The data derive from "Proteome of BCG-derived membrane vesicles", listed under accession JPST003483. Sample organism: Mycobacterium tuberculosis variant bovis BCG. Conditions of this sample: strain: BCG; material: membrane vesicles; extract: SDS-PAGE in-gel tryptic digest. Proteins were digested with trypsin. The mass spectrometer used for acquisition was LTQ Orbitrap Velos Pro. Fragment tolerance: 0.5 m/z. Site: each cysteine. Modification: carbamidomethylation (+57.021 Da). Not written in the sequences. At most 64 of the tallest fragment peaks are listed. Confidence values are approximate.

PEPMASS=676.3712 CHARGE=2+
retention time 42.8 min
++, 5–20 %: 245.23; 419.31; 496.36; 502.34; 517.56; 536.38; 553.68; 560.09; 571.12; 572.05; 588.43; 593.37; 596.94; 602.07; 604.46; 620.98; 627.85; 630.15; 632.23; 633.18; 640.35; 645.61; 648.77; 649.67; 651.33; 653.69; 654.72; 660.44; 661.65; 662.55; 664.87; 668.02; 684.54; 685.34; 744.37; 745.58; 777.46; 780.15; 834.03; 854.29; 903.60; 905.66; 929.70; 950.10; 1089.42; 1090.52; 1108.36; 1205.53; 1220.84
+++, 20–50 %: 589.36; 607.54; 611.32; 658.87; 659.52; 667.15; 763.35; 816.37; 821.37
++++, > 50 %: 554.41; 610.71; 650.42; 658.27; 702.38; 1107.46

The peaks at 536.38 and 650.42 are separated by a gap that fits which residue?
Measured gap 114.04 versus residue mass 114.04: a match to asparagine (N).

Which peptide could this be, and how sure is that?
M[Oxidation]LTNLINSGFIL, 0.99

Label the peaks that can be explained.
245.23 [y2]; 536.38 [y5]; 571.12 [b5-18]; 589.36 [b5]; 650.42 [y6]; 651.33 [y6 isotope]; 685.34 [b6-17]; 702.38 [b6]; 763.35 [y7]; 816.37 [b7]; 903.60 [b8]; 1089.42 [b10-18]; 1090.52 [b10-17]; 1107.46 [b10]; 1108.36 [b10 isotope]; 1220.84 [b11]

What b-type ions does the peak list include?
b5, b6, b7, b8, b10 and b11.